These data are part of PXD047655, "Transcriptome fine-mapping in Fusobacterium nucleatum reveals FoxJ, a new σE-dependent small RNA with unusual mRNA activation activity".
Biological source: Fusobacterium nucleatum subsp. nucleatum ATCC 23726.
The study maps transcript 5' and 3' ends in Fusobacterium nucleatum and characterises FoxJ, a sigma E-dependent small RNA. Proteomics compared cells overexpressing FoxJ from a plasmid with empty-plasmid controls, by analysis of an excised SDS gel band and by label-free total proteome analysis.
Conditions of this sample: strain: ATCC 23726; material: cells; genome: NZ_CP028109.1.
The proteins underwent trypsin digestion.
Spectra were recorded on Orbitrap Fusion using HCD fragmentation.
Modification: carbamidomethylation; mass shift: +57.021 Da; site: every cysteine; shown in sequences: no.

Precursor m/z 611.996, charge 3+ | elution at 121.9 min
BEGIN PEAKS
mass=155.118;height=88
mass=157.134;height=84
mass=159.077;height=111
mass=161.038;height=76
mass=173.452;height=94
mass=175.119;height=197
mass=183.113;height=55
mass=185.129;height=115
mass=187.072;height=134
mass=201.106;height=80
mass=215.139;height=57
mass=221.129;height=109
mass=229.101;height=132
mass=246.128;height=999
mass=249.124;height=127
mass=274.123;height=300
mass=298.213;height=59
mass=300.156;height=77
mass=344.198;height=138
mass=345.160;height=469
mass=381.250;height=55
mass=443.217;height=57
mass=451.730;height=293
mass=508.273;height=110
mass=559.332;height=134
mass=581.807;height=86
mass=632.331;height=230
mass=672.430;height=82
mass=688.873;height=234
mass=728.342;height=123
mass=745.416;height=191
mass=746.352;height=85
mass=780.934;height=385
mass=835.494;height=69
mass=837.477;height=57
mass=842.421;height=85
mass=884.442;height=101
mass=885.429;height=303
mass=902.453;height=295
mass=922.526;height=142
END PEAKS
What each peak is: 157.134: internal-LA-28; 175.119: y1; 185.129: internal-LA; 201.106: internal-PM-28; 215.139: internal-LT; 221.129: internal-TF-28; 229.101: internal-PM; 246.128: a2; 249.124: internal-TF; 274.123: b2; 298.213: internal-LAL; 345.160: b3; 443.217: y7-17^2; 451.730: y7^2; 508.273: y8^2; 559.332: y4; 581.807: y9^2; 632.331: y10^2; 688.873: y11^2; 728.342: internal-PMDEVR; 745.416: y12^2; 780.934: y13^2; 837.477: y14^2; 884.442: y7-18; 885.429: y7-17; 902.453: y7
Candidate: CLALLTFLPMDEVRR (confident, 99%)
Modifications: only the fixed ones | Chemical formula: C81H136N22O22S2 | Backbone bonds with an ion: 10 of 14 | Source protein: Tyrosine--tRNA ligase (tyrS, Q8RH57)